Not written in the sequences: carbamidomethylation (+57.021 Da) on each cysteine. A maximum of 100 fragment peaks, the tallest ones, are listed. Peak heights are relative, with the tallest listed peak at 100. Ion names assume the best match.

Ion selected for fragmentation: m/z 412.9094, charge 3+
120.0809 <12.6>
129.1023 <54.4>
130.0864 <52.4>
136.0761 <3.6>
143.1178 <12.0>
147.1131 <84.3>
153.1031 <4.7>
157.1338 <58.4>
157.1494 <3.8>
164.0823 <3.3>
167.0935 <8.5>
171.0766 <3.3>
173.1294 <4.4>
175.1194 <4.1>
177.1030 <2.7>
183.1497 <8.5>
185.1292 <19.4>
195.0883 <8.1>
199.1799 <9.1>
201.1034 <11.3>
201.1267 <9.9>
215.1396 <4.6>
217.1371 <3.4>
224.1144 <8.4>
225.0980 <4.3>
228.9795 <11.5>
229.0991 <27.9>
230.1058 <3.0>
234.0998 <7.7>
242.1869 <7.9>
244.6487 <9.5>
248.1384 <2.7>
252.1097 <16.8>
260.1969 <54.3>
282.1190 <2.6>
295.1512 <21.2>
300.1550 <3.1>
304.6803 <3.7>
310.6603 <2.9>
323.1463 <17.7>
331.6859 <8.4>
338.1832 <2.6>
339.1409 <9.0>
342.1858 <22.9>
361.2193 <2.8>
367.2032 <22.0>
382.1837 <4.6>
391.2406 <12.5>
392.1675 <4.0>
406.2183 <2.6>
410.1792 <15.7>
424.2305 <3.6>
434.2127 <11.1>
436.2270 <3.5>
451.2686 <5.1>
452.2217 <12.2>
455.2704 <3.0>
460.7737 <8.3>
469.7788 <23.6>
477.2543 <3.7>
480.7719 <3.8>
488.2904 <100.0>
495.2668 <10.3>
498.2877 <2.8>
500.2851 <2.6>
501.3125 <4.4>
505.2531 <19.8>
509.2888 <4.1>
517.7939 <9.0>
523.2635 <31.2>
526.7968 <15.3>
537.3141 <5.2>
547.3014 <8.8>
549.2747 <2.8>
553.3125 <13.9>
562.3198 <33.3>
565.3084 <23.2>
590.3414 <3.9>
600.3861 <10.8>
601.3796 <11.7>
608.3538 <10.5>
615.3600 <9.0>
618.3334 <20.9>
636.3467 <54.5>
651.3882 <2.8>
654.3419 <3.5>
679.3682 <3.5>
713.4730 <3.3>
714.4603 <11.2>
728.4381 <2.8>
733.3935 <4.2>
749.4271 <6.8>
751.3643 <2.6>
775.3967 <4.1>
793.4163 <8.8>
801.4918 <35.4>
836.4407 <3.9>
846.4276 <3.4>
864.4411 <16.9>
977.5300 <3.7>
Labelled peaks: [(147.1131, "y1"), (260.1969, "y2"), (391.2406, "y3"), (488.2904, "y4"), (244.6487, "y4^2+"), (601.3796, "y5"), (714.4603, "y6"), (801.4918, "y7"), (469.7788, "y8^2+"), (498.2877, "y9^2+"), (526.7968, "y10^2+"), (562.3198, "y11^2+"), (185.1292, "b2"), (436.2270, "b5"), (523.2635, "b6"), (636.3467, "b7"), (749.4271, "b8"), (977.5300, "b10"), (129.1023, "y1-H2O"), (130.0864, "y1-NH3"), (242.1869, "y2-H2O"), (460.7737, "y8-H2O^2+"), (517.7939, "y10-H2O^2+"), (553.3125, "y11-H2O^2+"), (505.2531, "b6-H2O"), (618.3334, "b7-H2O"), (157.1338, "a2"), (495.2668, "a6"), (608.3538, "a7"), (167.0935, "GH-CO internal"), (195.0883, "GH internal"), (225.0980, "HS internal"), (229.0991, "PM internal"), (252.1097, "GGH internal"), (282.1190, "GHS internal"), (323.1463, "AGGH internal"), (338.1832, "HSL internal"), (339.1409, "GGHS internal"), (342.1858, "IPM internal"), (451.2686, "HSLI internal"), (455.2704, "LIPM internal")]
First choice: LAGGHSLIPMLK
Confidence: confident
Modifications: none; Chemical formula: C56H97N15O14S; Theoretical neutral mass: 1235.7060 Da; Cleavages seen: 11 of 11; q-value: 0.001; Stretches of unproven order: none

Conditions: Recorded for this sample: organism: Metallosphaera javensis; material: whole cells; treatment: none (host monoculture). Protease: trypsin. The instrument in this experiment was Orbitrap Exploris 480; ions were fragmented by HCD.